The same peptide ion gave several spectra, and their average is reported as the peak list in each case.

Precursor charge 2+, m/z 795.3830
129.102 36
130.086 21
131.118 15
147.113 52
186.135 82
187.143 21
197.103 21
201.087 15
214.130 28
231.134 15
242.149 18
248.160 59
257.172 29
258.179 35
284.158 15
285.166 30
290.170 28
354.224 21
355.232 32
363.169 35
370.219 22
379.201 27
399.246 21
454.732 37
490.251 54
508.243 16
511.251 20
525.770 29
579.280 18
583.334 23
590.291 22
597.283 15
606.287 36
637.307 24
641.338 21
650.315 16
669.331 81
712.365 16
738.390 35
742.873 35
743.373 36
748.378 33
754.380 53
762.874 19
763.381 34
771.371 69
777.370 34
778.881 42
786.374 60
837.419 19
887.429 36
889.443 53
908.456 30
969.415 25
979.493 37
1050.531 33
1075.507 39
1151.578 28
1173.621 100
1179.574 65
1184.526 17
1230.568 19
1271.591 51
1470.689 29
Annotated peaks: 129.102 y1-H2O; 130.086 y1-NH3; 147.113 y1; 186.135 a2; 197.103 b2-NH3; 214.130 b2; 231.134 y2-NH3; 248.160 y2; 257.172 a3; 285.166 b3; 379.201 y3; 454.732 b10++; 490.251 b11++; 525.770 b12++; 597.283 b13-H2O++; 606.287 b13++; 641.338 a7; 669.331 b7; 748.378 b8-H2O; 786.374 prec-H2O++; 837.419 b9; 908.456 b10; 979.493 b11; 1050.531 b12
Hits:
  GRAPTGEPAAAAE[Dioxidation]MTK: confident
PTMs: dioxidation on E13; Formula: C64H108N20O25S; Matched intensity: 42%; Bonds covered: 10 of 15; Source protein: 5-methyltetrahydropteroyltriglutamate--homocysteine methyltransferase (metE, P25665); Residues: 102-117; Taxon: Escherichia coli; Stretches of unproven order: G1-R2, P4-E7, P8-A9

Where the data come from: The sample comes from Escherichia coli. Peptide fragmentation: HCD.